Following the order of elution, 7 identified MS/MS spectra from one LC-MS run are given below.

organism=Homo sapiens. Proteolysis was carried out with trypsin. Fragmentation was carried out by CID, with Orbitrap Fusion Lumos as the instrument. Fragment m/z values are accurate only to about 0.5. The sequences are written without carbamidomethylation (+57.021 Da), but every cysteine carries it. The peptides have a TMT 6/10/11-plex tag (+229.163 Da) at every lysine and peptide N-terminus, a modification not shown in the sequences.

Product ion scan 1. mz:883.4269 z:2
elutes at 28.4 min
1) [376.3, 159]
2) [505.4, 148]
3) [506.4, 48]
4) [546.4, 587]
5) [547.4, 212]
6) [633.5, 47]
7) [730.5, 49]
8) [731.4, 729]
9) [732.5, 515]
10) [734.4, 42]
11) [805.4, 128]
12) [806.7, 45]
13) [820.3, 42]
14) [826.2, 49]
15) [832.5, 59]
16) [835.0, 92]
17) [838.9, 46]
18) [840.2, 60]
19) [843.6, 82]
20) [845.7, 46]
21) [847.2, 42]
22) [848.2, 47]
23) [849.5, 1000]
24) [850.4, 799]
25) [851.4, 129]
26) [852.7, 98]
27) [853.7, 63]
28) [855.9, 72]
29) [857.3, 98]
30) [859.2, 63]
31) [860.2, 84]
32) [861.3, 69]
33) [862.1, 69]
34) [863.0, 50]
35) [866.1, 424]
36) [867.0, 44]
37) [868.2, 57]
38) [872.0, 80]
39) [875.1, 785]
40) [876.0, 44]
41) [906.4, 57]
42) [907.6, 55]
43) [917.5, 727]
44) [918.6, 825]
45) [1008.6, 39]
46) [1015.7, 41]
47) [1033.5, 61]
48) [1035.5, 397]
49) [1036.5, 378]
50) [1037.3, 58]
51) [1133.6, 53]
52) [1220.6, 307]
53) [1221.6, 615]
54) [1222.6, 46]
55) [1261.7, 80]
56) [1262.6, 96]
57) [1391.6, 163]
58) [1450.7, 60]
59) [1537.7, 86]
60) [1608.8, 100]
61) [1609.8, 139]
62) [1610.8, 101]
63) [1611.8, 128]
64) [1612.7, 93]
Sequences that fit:
  SNDSTDGEPEEK: high
Peak annotations:
1) [376.3, 159] y1
2) [505.4, 148] y2
3) [506.4, 48] y2 iso1
4) [546.4, 587] b3
5) [547.4, 212] b3 iso1
6) [633.5, 47] b4
7) [730.5, 49] ?
8) [731.4, 729] y4
9) [732.5, 515] ?
10) [734.4, 42] b5
11) [805.4, 128] ?
12) [806.7, 45] ?
13) [820.3, 42] ?
14) [826.2, 49] ?
15) [832.5, 59] b6-NH3
16) [835.0, 92] ?
17) [838.9, 46] ?
18) [840.2, 60] ?
19) [843.6, 82] y5-NH3
20) [845.7, 46] ?
21) [847.2, 42] ?
22) [848.2, 47] ?
23) [849.5, 1000] b6
24) [850.4, 799] ?
25) [851.4, 129] ?
26) [852.7, 98] ?
27) [853.7, 63] ?
28) [855.9, 72] ?
29) [857.3, 98] ?
30) [859.2, 63] ?
31) [860.2, 84] ?
32) [861.3, 69] ?
33) [862.1, 69] ?
34) [863.0, 50] ?
35) [866.1, 424] ?
36) [867.0, 44] ?
37) [868.2, 57] ?
38) [872.0, 80] ?
39) [875.1, 785] ?
40) [876.0, 44] ?
41) [906.4, 57] b7
42) [907.6, 55] ?
43) [917.5, 727] y6
44) [918.6, 825] ?
45) [1008.6, 39] ?
46) [1015.7, 41] ?
47) [1033.5, 61] ?
48) [1035.5, 397] b8
49) [1036.5, 378] ?
50) [1037.3, 58] ?
51) [1133.6, 53] y8
52) [1220.6, 307] y9
53) [1221.6, 615] ?
54) [1222.6, 46] ?
55) [1261.7, 80] b10
56) [1262.6, 96] ?
57) [1391.6, 163] ?
58) [1450.7, 60] ?
59) [1537.7, 86] ?
60) [1608.8, 100] ?
61) [1609.8, 139] ?
62) [1610.8, 101] ?
63) [1611.8, 128] ?
64) [1612.7, 93] ?

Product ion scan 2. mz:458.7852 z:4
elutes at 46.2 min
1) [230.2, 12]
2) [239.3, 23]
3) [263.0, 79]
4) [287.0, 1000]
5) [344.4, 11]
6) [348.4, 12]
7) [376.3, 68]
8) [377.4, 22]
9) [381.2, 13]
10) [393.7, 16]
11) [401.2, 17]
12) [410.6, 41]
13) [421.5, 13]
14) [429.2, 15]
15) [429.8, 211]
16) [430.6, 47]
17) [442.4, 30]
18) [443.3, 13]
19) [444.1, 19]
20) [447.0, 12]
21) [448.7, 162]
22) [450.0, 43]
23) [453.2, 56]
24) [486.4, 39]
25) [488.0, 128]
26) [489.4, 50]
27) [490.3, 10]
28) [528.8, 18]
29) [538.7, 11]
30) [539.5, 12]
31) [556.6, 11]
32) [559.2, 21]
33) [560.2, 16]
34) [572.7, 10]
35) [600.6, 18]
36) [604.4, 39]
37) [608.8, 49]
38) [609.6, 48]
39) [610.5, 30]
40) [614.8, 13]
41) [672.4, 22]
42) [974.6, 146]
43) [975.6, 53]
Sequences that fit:
  RKDPSSVDIK: high
Peak annotations:
1) [230.2, 12] ?
2) [239.3, 23] ?
3) [263.0, 79] ?
4) [287.0, 1000] b3+++
5) [344.4, 11] ?
6) [348.4, 12] ?
7) [376.3, 68] y1
8) [377.4, 22] y1 iso1
9) [381.2, 13] ?
10) [393.7, 16] ?
11) [401.2, 17] ?
12) [410.6, 41] ?
13) [421.5, 13] ?
14) [429.2, 15] ?
15) [429.8, 211] b3++
16) [430.6, 47] ?
17) [442.4, 30] ?
18) [443.3, 13] ?
19) [444.1, 19] ?
20) [447.0, 12] ?
21) [448.7, 162] b8+++
22) [450.0, 43] ?
23) [453.2, 56] ?
24) [486.4, 39] ?
25) [488.0, 128] y7++
26) [489.4, 50] y2
27) [490.3, 10] y2 iso1
28) [528.8, 18] ?
29) [538.7, 11] ?
30) [539.5, 12] ?
31) [556.6, 11] ?
32) [559.2, 21] ?
33) [560.2, 16] ?
34) [572.7, 10] ?
35) [600.6, 18] ?
36) [604.4, 39] y3
37) [608.8, 49] ?
38) [609.6, 48] ?
39) [610.5, 30] ?
40) [614.8, 13] ?
41) [672.4, 22] b8++
42) [974.6, 146] y7
43) [975.6, 53] y7 iso1

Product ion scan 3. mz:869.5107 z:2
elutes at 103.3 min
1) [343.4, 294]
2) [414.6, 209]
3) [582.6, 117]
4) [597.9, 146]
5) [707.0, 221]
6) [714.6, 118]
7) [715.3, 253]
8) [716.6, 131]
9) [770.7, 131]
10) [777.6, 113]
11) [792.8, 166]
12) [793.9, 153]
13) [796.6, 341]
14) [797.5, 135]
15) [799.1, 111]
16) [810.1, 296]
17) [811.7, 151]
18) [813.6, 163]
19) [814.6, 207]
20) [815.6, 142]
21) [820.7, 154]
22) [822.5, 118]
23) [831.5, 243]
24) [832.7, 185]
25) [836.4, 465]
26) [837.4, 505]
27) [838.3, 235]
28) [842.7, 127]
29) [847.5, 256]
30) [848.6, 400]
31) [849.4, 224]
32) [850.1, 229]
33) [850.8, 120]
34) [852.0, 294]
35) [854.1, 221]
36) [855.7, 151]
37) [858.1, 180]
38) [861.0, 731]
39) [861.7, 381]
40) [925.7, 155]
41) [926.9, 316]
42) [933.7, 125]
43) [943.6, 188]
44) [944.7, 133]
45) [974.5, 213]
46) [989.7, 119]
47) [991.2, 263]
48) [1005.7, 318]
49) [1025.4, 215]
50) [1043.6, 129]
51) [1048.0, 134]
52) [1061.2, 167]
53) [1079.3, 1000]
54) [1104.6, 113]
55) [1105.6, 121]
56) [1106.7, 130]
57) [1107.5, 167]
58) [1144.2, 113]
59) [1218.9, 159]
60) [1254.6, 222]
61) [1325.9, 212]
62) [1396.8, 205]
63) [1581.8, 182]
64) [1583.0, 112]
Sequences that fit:
  LAATQVEYISGK: fairly high
Peak annotations:
1) [343.4, 294] b1
2) [414.6, 209] ?
3) [582.6, 117] ?
4) [597.9, 146] ?
5) [707.0, 221] ?
6) [714.6, 118] b5
7) [715.3, 253] ?
8) [716.6, 131] ?
9) [770.7, 131] ?
10) [777.6, 113] ?
11) [792.8, 166] ?
12) [793.9, 153] ?
13) [796.6, 341] y5
14) [797.5, 135] y5 iso1
15) [799.1, 111] ?
16) [810.1, 296] ?
17) [811.7, 151] ?
18) [813.6, 163] b6
19) [814.6, 207] ?
20) [815.6, 142] ?
21) [820.7, 154] ?
22) [822.5, 118] ?
23) [831.5, 243] ?
24) [832.7, 185] ?
25) [836.4, 465] ?
26) [837.4, 505] ?
27) [838.3, 235] ?
28) [842.7, 127] ?
29) [847.5, 256] ?
30) [848.6, 400] ?
31) [849.4, 224] ?
32) [850.1, 229] ?
33) [850.8, 120] ?
34) [852.0, 294] ?
35) [854.1, 221] ?
36) [855.7, 151] ?
37) [858.1, 180] ?
38) [861.0, 731] ?
39) [861.7, 381] ?
40) [925.7, 155] ?
41) [926.9, 316] ?
42) [933.7, 125] ?
43) [943.6, 188] ?
44) [944.7, 133] ?
45) [974.5, 213] ?
46) [989.7, 119] ?
47) [991.2, 263] ?
48) [1005.7, 318] ?
49) [1025.4, 215] ?
50) [1043.6, 129] ?
51) [1048.0, 134] ?
52) [1061.2, 167] ?
53) [1079.3, 1000] ?
54) [1104.6, 113] ?
55) [1105.6, 121] b8
56) [1106.7, 130] ?
57) [1107.5, 167] ?
58) [1144.2, 113] ?
59) [1218.9, 159] b9
60) [1254.6, 222] ?
61) [1325.9, 212] ?
62) [1396.8, 205] ?
63) [1581.8, 182] ?
64) [1583.0, 112] ?

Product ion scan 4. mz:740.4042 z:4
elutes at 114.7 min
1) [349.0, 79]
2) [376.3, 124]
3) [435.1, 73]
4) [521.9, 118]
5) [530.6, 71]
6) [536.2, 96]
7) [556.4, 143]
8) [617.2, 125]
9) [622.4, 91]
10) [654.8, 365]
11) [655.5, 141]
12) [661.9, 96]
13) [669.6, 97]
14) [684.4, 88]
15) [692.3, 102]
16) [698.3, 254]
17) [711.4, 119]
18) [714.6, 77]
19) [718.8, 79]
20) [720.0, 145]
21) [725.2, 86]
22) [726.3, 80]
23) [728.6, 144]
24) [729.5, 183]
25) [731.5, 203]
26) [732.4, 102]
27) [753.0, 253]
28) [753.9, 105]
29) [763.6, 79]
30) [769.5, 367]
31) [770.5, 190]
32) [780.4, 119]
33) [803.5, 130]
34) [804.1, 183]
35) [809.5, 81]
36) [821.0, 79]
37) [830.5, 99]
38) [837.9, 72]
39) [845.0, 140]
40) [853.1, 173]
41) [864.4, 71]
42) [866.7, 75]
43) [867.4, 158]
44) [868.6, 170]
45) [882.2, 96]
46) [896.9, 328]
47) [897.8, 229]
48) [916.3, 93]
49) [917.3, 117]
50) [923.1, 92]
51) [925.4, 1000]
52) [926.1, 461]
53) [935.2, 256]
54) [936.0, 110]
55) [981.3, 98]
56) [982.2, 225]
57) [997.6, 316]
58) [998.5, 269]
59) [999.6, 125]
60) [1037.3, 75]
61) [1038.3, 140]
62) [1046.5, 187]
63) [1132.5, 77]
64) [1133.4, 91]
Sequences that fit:
  MGFGFVEIGSVTPKPQEGNPRPR: high
Peak annotations:
1) [349.0, 79] y6++
2) [376.3, 124] ?
3) [435.1, 73] ?
4) [521.9, 118] ?
5) [530.6, 71] ?
6) [536.2, 96] ?
7) [556.4, 143] ?
8) [617.2, 125] y15+++
9) [622.4, 91] b4
10) [654.8, 365] y16+++
11) [655.5, 141] ?
12) [661.9, 96] ?
13) [669.6, 97] ?
14) [684.4, 88] ?
15) [692.3, 102] ?
16) [698.3, 254] ?
17) [711.4, 119] ?
18) [714.6, 77] ?
19) [718.8, 79] b12-H2O++
20) [720.0, 145] ?
21) [725.2, 86] ?
22) [726.3, 80] ?
23) [728.6, 144] ?
24) [729.5, 183] ?
25) [731.5, 203] ?
26) [732.4, 102] ?
27) [753.0, 253] y11++
28) [753.9, 105] ?
29) [763.6, 79] ?
30) [769.5, 367] b5
31) [770.5, 190] b5 iso1
32) [780.4, 119] ?
33) [803.5, 130] y12++
34) [804.1, 183] ?
35) [809.5, 81] ?
36) [821.0, 79] ?
37) [830.5, 99] ?
38) [837.9, 72] ?
39) [845.0, 140] ?
40) [853.1, 173] y13++
41) [864.4, 71] ?
42) [866.7, 75] ?
43) [867.4, 158] ?
44) [868.6, 170] b6
45) [882.2, 96] ?
46) [896.9, 328] y14++ or b21+++
47) [897.8, 229] ?
48) [916.3, 93] ?
49) [917.3, 117] ?
50) [923.1, 92] ?
51) [925.4, 1000] y15++
52) [926.1, 461] ?
53) [935.2, 256] ?
54) [936.0, 110] ?
55) [981.3, 98] ?
56) [982.2, 225] ?
57) [997.6, 316] b7
58) [998.5, 269] ?
59) [999.6, 125] ?
60) [1037.3, 75] y17-H2O++
61) [1038.3, 140] ?
62) [1046.5, 187] y17++
63) [1132.5, 77] b17++
64) [1133.4, 91] ?

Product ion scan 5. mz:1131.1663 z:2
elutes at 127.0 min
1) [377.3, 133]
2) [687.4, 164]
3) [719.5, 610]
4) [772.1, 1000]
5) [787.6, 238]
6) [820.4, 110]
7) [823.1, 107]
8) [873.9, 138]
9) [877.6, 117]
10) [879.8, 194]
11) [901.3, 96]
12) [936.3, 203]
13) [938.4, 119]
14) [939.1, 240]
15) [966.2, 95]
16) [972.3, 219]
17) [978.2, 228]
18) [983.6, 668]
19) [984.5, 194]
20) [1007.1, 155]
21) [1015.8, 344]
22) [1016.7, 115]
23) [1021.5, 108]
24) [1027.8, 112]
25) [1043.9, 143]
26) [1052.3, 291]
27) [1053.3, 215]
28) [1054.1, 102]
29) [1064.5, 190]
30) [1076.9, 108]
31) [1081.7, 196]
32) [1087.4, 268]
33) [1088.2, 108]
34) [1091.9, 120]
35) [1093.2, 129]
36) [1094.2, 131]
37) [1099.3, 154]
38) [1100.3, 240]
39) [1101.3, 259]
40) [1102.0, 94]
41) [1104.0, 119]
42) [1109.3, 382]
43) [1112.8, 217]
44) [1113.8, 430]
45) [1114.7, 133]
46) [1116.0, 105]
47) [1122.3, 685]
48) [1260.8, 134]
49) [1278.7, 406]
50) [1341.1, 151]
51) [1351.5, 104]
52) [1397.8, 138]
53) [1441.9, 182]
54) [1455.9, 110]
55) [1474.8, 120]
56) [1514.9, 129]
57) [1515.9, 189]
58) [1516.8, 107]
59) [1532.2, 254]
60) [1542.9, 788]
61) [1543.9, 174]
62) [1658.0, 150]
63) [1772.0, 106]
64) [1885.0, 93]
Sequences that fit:
  FLNDTTKPVGLLLSER: high
Peak annotations:
1) [377.3, 133] b1
2) [687.4, 164] ?
3) [719.5, 610] b4
4) [772.1, 1000] y12++
5) [787.6, 238] y7
6) [820.4, 110] b5
7) [823.1, 107] b11++
8) [873.9, 138] ?
9) [877.6, 117] ?
10) [879.8, 194] b12++
11) [901.3, 96] ?
12) [936.3, 203] b13++
13) [938.4, 119] ?
14) [939.1, 240] ?
15) [966.2, 95] ?
16) [972.3, 219] ?
17) [978.2, 228] ?
18) [983.6, 668] y9
19) [984.5, 194] y9 iso1
20) [1007.1, 155] ?
21) [1015.8, 344] ?
22) [1016.7, 115] ?
23) [1021.5, 108] ?
24) [1027.8, 112] ?
25) [1043.9, 143] ?
26) [1052.3, 291] ?
27) [1053.3, 215] ?
28) [1054.1, 102] ?
29) [1064.5, 190] ?
30) [1076.9, 108] ?
31) [1081.7, 196] ?
32) [1087.4, 268] ?
33) [1088.2, 108] ?
34) [1091.9, 120] ?
35) [1093.2, 129] ?
36) [1094.2, 131] ?
37) [1099.3, 154] ?
38) [1100.3, 240] ?
39) [1101.3, 259] ?
40) [1102.0, 94] ?
41) [1104.0, 119] ?
42) [1109.3, 382] ?
43) [1112.8, 217] ?
44) [1113.8, 430] ?
45) [1114.7, 133] ?
46) [1116.0, 105] ?
47) [1122.3, 685] precursor-H2O++
48) [1260.8, 134] b7-H2O
49) [1278.7, 406] b7
50) [1341.1, 151] y10
51) [1351.5, 104] ?
52) [1397.8, 138] ?
53) [1441.9, 182] y11
54) [1455.9, 110] ?
55) [1474.8, 120] b9
56) [1514.9, 129] b10-NH3
57) [1515.9, 189] ?
58) [1516.8, 107] ?
59) [1532.2, 254] ?
60) [1542.9, 788] y12
61) [1543.9, 174] y12 iso1
62) [1658.0, 150] y13
63) [1772.0, 106] y14
64) [1885.0, 93] y15

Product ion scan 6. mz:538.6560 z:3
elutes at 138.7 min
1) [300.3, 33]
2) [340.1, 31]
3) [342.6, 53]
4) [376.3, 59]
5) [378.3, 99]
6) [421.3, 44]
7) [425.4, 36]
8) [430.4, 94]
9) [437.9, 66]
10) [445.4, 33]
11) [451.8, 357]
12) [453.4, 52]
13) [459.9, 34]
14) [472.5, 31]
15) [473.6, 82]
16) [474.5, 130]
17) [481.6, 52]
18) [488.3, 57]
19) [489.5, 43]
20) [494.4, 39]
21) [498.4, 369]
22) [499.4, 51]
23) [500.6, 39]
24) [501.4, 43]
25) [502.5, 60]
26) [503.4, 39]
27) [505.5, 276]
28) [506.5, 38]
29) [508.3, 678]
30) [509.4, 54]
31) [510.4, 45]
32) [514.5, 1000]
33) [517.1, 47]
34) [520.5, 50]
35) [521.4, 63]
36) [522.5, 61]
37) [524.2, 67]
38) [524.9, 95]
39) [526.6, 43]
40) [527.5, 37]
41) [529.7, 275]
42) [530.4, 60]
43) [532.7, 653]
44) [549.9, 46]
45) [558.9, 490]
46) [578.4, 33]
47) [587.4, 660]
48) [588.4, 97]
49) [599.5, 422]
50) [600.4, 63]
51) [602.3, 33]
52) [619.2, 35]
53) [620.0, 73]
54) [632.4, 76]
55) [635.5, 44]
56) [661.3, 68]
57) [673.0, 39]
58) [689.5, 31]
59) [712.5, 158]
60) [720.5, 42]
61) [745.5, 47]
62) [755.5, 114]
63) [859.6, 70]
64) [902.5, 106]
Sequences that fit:
  NSGVPAFLTPLLR: high
Peak annotations:
1) [300.3, 33] ?
2) [340.1, 31] ?
3) [342.6, 53] ?
4) [376.3, 59] ?
5) [378.3, 99] b6++
6) [421.3, 44] ?
7) [425.4, 36] ?
8) [430.4, 94] y7++
9) [437.9, 66] ?
10) [445.4, 33] ?
11) [451.8, 357] b7++
12) [453.4, 52] ?
13) [459.9, 34] ?
14) [472.5, 31] ?
15) [473.6, 82] ?
16) [474.5, 130] ?
17) [481.6, 52] ?
18) [488.3, 57] b3
19) [489.5, 43] ?
20) [494.4, 39] ?
21) [498.4, 369] y4
22) [499.4, 51] ?
23) [500.6, 39] ?
24) [501.4, 43] ?
25) [502.5, 60] ?
26) [503.4, 39] ?
27) [505.5, 276] y9-H2O++
28) [506.5, 38] ?
29) [508.3, 678] b8++
30) [509.4, 54] ?
31) [510.4, 45] ?
32) [514.5, 1000] y9++
33) [517.1, 47] ?
34) [520.5, 50] ?
35) [521.4, 63] ?
36) [522.5, 61] ?
37) [524.2, 67] ?
38) [524.9, 95] ?
39) [526.6, 43] ?
40) [527.5, 37] ?
41) [529.7, 275] ?
42) [530.4, 60] ?
43) [532.7, 653] precursor-H2O+++
44) [549.9, 46] ?
45) [558.9, 490] b9++
46) [578.4, 33] ?
47) [587.4, 660] b4
48) [588.4, 97] b4 iso1
49) [599.5, 422] y5
50) [600.4, 63] y5 iso1
51) [602.3, 33] ?
52) [619.2, 35] ?
53) [620.0, 73] ?
54) [632.4, 76] ?
55) [635.5, 44] ?
56) [661.3, 68] ?
57) [673.0, 39] ?
58) [689.5, 31] ?
59) [712.5, 158] y6
60) [720.5, 42] ?
61) [745.5, 47] ?
62) [755.5, 114] b6
63) [859.6, 70] y7
64) [902.5, 106] b7

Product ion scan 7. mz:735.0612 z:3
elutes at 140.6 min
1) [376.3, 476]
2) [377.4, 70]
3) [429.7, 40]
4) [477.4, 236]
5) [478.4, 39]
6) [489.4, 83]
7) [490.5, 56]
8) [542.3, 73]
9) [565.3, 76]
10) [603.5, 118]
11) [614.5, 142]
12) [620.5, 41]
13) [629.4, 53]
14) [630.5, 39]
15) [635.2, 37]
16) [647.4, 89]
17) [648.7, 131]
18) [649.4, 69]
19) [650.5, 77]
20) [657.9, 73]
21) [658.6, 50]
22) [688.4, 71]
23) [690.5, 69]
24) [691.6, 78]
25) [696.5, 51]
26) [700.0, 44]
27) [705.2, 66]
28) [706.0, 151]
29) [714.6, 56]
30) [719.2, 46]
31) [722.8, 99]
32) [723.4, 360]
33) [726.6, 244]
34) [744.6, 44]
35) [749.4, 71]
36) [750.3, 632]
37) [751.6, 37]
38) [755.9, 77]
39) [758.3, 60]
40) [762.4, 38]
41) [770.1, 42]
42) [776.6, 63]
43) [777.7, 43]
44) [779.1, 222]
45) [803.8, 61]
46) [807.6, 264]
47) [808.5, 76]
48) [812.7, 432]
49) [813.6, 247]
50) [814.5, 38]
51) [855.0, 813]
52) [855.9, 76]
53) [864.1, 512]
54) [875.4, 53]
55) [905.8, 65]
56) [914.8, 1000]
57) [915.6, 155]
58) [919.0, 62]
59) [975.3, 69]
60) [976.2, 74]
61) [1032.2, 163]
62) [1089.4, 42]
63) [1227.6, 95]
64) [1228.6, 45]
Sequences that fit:
  FEFETNMVSLEGLTK: fairly high
Peak annotations:
1) [376.3, 476] y1
2) [377.4, 70] ?
3) [429.7, 40] ?
4) [477.4, 236] y2
5) [478.4, 39] ?
6) [489.4, 83] ?
7) [490.5, 56] ?
8) [542.3, 73] ?
9) [565.3, 76] ?
10) [603.5, 118] ?
11) [614.5, 142] b8++
12) [620.5, 41] ?
13) [629.4, 53] ?
14) [630.5, 39] ?
15) [635.2, 37] ?
16) [647.4, 89] y4
17) [648.7, 131] ?
18) [649.4, 69] ?
19) [650.5, 77] ?
20) [657.9, 73] b9++
21) [658.6, 50] ?
22) [688.4, 71] ?
23) [690.5, 69] ?
24) [691.6, 78] ?
25) [696.5, 51] ?
26) [700.0, 44] ?
27) [705.2, 66] ?
28) [706.0, 151] ?
29) [714.6, 56] ?
30) [719.2, 46] ?
31) [722.8, 99] ?
32) [723.4, 360] ?
33) [726.6, 244] ?
34) [744.6, 44] ?
35) [749.4, 71] ?
36) [750.3, 632] ?
37) [751.6, 37] ?
38) [755.9, 77] ?
39) [758.3, 60] ?
40) [762.4, 38] ?
41) [770.1, 42] ?
42) [776.6, 63] y5
43) [777.7, 43] ?
44) [779.1, 222] b11++
45) [803.8, 61] ?
46) [807.6, 264] b12++
47) [808.5, 76] ?
48) [812.7, 432] ?
49) [813.6, 247] ?
50) [814.5, 38] ?
51) [855.0, 813] b13-H2O++
52) [855.9, 76] ?
53) [864.1, 512] b13++
54) [875.4, 53] ?
55) [905.8, 65] ?
56) [914.8, 1000] b14++
57) [915.6, 155] ?
58) [919.0, 62] ?
59) [975.3, 69] ?
60) [976.2, 74] ?
61) [1032.2, 163] ?
62) [1089.4, 42] ?
63) [1227.6, 95] b8
64) [1228.6, 45] b8 iso1